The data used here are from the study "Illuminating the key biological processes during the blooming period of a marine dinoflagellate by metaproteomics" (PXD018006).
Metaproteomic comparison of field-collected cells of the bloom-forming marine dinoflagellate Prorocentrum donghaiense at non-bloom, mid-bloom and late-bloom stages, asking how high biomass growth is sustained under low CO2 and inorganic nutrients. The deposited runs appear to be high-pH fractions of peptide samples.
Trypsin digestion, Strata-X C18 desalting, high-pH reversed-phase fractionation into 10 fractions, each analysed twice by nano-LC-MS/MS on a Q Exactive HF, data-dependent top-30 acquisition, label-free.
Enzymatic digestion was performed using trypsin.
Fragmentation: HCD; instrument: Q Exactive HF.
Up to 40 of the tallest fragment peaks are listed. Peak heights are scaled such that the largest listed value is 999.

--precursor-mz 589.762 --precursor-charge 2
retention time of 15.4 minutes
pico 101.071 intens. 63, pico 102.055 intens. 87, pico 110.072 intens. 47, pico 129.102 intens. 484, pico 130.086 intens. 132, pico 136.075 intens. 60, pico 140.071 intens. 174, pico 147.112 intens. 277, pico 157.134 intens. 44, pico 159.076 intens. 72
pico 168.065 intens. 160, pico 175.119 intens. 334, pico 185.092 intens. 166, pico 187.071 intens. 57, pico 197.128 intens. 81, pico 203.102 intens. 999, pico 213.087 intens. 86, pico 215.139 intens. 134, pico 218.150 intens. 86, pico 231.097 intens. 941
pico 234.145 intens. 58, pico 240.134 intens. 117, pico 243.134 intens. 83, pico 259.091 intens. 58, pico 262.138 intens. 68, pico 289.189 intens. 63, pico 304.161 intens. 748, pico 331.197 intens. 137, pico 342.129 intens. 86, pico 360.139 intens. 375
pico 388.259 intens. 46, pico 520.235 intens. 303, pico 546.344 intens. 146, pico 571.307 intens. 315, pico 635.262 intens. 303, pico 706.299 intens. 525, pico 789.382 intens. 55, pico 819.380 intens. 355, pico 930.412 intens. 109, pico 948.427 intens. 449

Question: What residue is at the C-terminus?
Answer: Arginine, i.e. R.

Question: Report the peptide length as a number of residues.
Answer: Its length is 10 residues.

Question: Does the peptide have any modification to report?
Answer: Nope.

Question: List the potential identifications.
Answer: TEELADTDER, near certain

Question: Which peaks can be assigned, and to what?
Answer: y1 = 175.119; y2 = 304.161; y4 = 520.235; y5 = 635.262; y6 = 706.299; y7 = 819.380; y8 = 948.427; b2 = 231.097; b3 = 360.139; y8-H2O = 930.412; b2-H2O = 213.087; b3-H2O = 342.129; a2 = 203.102; internal AD-CO = 159.076; internal AD = 187.071; internal EL-CO = 215.139; internal EL = 243.134; internal EE = 259.091; immonium E = 102.055

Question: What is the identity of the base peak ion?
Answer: The peak at m/z 203.102 is assigned to a2, which represents the first 2 residues (TE), charge 1+, minus CO.

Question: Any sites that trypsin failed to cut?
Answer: No site was missed.

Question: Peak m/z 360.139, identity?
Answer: That's b3 at m/z 360.139, in other words the first 3 residues (TEE), charge 1+.

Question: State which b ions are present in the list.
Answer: b2 and b3.